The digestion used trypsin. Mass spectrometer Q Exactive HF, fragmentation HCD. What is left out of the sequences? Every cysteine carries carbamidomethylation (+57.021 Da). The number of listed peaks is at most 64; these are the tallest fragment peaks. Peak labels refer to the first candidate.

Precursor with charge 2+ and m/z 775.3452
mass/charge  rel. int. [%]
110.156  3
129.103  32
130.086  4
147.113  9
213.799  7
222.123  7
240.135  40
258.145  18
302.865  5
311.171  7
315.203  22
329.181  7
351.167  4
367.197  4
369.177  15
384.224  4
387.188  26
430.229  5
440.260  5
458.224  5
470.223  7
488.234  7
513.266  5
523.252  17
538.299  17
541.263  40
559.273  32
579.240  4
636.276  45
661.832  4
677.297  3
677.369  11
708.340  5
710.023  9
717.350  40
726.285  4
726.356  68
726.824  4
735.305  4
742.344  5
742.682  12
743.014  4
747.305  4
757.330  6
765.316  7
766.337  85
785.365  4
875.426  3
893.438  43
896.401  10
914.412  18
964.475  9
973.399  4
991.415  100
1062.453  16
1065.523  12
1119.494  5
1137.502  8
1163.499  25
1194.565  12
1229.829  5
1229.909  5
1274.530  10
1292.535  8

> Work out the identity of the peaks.
129.103 y1-H2O, 130.086 y1-NH3, 147.113 y1, 240.135 b2-H2O, 258.145 b2, 315.203 y3, 369.177 b3-H2O, 384.224 y4-H3PO4, 387.188 b3, 430.229 internal KETA, 470.223 b4-H2O, 488.234 b4, 538.299 y6-H3PO4, 541.263 b5-H2O, 559.273 b5, 636.276 y6, 661.832 y13-H3PO4^2, 726.356 prec-H3PO4^2, 747.305 y7-H2O, 765.316 y7, 766.337 prec-H2O^2, 785.365 b7, 893.438 y9-H3PO4, 896.401 b8-H2O, 914.412 b8, 964.475 y10-H3PO4, 973.399 y9-H2O, 991.415 y9, 1062.453 y10, 1065.523 y11-H3PO4, 1137.502 b11-H3PO4, 1163.499 y11, 1194.565 y12-H3PO4, 1274.530 y12-H2O, 1292.535 y12

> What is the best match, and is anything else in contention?
EKETAPEEPGS[+79.9663]PAK
P(correct): 0.99

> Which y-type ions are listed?
y1, y3, y6, y7, y9, y10, y11 and y12.

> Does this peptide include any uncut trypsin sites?
1, located after K2.